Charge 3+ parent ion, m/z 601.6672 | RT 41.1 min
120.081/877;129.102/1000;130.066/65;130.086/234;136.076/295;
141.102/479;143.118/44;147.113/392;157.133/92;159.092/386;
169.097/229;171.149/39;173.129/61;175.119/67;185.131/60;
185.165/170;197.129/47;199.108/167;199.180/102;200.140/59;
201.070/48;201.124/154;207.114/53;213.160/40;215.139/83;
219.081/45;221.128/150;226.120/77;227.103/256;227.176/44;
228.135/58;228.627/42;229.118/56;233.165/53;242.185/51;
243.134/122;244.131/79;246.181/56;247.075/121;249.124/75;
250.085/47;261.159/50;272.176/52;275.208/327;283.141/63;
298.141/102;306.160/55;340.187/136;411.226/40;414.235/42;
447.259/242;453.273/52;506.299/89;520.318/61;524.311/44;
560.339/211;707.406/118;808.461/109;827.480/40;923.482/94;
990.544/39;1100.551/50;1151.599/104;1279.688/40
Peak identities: 147.11 y1 +K, 275.21 y2 +K, 447.26 y4 +GD, 560.34 y5 +L, 707.41 y6 +F, 808.46 y7 +T, 923.48 y8 +D, 1151.60 y10 +DL, 1279.69 y11 +K, 169.10 b2 +AP, 298.14 b3 +E, 411.23 b4 +L, 524.31 b5 +L, 129.10 y1-H2O, 130.09 y1-NH3, 506.30 b5-H2O, 141.10 a2, 199.11 int. PE-CO, 199.18 int. LL-CO, 201.12 int. DL-CO, 215.14 int. EL-CO, 221.13 int. TF-CO, 227.10 int. PE, 227.18 int. LL, 229.12 int. DL, 233.17 int. FL-CO, 242.19 int. LK, 243.13 int. EL, 244.13 int. KD, 249.12 int. TF, 261.16 int. FL, 340.19 int. PEL, 414.24 int. LGDK, 453.27 int. PELL, 120.08 imm F
Best candidate: APELLKDLDTFLGDKK (high)
Elemental formula: C82H135N19O26; Calculated monoisotopic mass: 1801.9826 Da; Explained intensity: 73%; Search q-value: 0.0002; Protein match: Hematopoietic prostaglandin D synthase (HPGDS, O73888); Location: 124-139; Taxon: Gallus gallus

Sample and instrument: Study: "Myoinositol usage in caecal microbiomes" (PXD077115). The sample originates from Gallus gallus. Recorded for this sample: material: enrichment culture cell pellet from caecal digesta; treatment: 13C-labelled myo-inositol, 1 mM; dose: 1 mM; time: 8 hour incubation; medium: anaerobic minimal medium, 39 °C. The protease here was trypsin. Mass spectrometer: Q Exactive HF. Fragmentation method: HCD.